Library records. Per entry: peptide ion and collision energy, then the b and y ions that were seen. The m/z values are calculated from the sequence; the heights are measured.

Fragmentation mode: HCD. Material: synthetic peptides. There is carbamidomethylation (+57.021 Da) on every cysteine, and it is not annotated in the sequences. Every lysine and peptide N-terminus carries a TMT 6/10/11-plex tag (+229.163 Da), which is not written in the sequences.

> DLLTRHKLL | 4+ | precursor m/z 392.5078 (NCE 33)
441.6151;100 (b7+++)
498.8294;91 (y6++)
345.1971;74 (b1)
458.2812;68 (b2)
414.7607;30 (b5++)
322.5292;22 (b6+++)
555.3715;20 (y7++)
479.3098;17 (b8+++)
483.2901;17 (b6++)
448.3056;10 (y5++)
132.1019;7 (y1)
571.3653;7 (b3)
245.1860;6 (y2)
602.4438;4 (y3)
739.5027;4 (y4)
370.2550;3 (y4++)
672.4130;2 (b4)
828.5141;2 (b5)

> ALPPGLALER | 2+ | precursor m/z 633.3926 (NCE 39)
301.2073;100 (b1)
414.2914;79 (b2)
852.4938;50 (y8)
175.1190;40 (y1)
665.4184;15 (b5)
755.4410;11 (y7)
965.5778;10 (y9)
849.5396;9 (b7)
426.7505;8 (y8++)
778.5024;6 (b6)
378.2242;4 (y7++)
658.3882;4 (y6)
304.1616;3 (y2)
511.3441;3 (b3)
1091.6663;3 (b9)
417.2456;2 (y3)
488.2827;2 (y4)
962.6236;2 (b8)
601.3668;1 (y5)

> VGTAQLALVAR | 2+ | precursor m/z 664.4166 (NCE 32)
175.1190;100 (y1)
329.2386;55 (b1)
558.3448;27 (b4)
487.3078;24 (b3)
386.2601;19 (b2)
246.1561;16 (y2)
529.3456;13 (y5)
345.2245;10 (y3)
458.3085;9 (y4)

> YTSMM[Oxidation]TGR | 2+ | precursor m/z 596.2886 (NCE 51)
581.3132;100 (b3)
175.1190;74 (y1)
232.1404;73 (y2)
393.2336;55 (b1)
494.2812;54 (b2)
712.3537;33 (b4)
333.1881;19 (y3)

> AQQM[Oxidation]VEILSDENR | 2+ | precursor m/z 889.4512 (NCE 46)
301.2073;100 (b1)
429.2659;82 (b2)
175.1190;73 (y1)
418.2045;71 (y3)
289.1619;66 (y2)
557.3245;63 (b3)
846.4316;14 (y7)
533.2314;13 (y4)
620.2634;10 (y5)
733.3475;8 (y6)
704.3599;7 (b4)
975.4742;6 (y8)
1074.5426;6 (y9)
932.4709;3 (b6)
803.4283;2 (b5)

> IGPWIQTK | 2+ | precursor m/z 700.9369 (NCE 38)
343.2543;100 (b1)
376.2757;87 (y1)
1058.6196;58 (y7)
605.3820;57 (y3)
477.3234;40 (y2)
400.2757;34 (b2)
1001.5981;34 (y6)
683.4078;28 (b4)
718.4661;27 (y4)
796.4919;22 (b5)
924.5505;15 (b6)
904.5453;9 (y5)
1025.5981;9 (b7)

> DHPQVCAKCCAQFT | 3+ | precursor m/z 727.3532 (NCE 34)
482.2561;100 (b2)
354.1873;71 (b4++)
345.1971;46 (b1)
403.7216;20 (b5++)
267.1339;10 (y2)
697.8844;8 (b8++)
483.7369;7 (b6++)
707.3674;7 (b4)
572.2781;6 (y7++)
120.0655;5 (y1)
241.6317;4 (b2++)
290.1581;3 (b3++)
579.3088;3 (b3)
806.4358;3 (b5)
893.4336;3 (b11++)
957.4629;3 (b12++)
777.8997;2 (b9++)
857.9150;2 (b10++)
1143.5488;1 (y7)
1374.6166;1 (y9)

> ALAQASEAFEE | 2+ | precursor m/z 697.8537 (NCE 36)
613.3871;100 (b4)
684.4242;89 (b5)
971.5359;87 (b8)
900.4988;75 (b7)
485.3285;54 (b3)
771.4562;38 (b6)
414.2914;34 (b2)
148.0604;18 (y1)
301.2073;15 (b1)
424.1714;9 (y3)
1118.6044;7 (b9)

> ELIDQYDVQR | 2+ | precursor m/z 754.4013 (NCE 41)
359.2128;100 (b1)
402.2459;94 (y3)
175.1190;86 (y1)
472.2969;74 (b2)
700.4079;73 (b4)
808.3948;46 (y6)
585.3809;40 (b3)
1106.5568;27 (b7)
828.4664;26 (b5)
303.1775;13 (y2)
923.4218;11 (y7)
1149.5898;9 (y9)
517.2729;8 (y4)
1036.5059;6 (y8)
680.3362;5 (y5)
991.5298;4 (b6)

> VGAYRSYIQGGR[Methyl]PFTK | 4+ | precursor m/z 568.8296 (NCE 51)
457.2972;100 (b3)
386.2601;65 (b2)
477.3234;65 (y2)
376.2757;55 (y1)
329.2386;40 (b1)
721.4446;39 (y4)
624.3918;36 (y3)
620.3605;33 (b4)
513.7822;18 (b7++)
388.7345;17 (b5++)
567.3351;13 (y8++)
432.2505;9 (b6++)
570.3242;7 (b8++)
691.3749;7 (b11++)
776.4333;7 (b12++)
634.3535;6 (b9++)
623.8771;3 (y9++)

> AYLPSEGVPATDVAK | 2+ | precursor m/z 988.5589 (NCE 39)
464.2707;100 (b2)
577.3547;69 (b3)
930.5458;54 (y7)
301.2073;45 (b1)
546.3813;31 (y3)
376.2757;26 (y1)
447.3128;23 (y2)
1399.7631;18 (y12)
947.5035;16 (b7)
1046.5720;13 (b8)
762.4559;8 (y5)
890.4821;7 (b6)
1086.6356;7 (y9)
661.4082;6 (y4)
761.4395;4 (b5)
1029.6141;3 (y8)
1430.7365;3 (b12)
465.7765;2 (y7++)
833.4930;2 (y6)
1215.6782;2 (y10)
1302.7102;2 (y11)
1512.8470;2 (y13)
674.4075;1 (b4)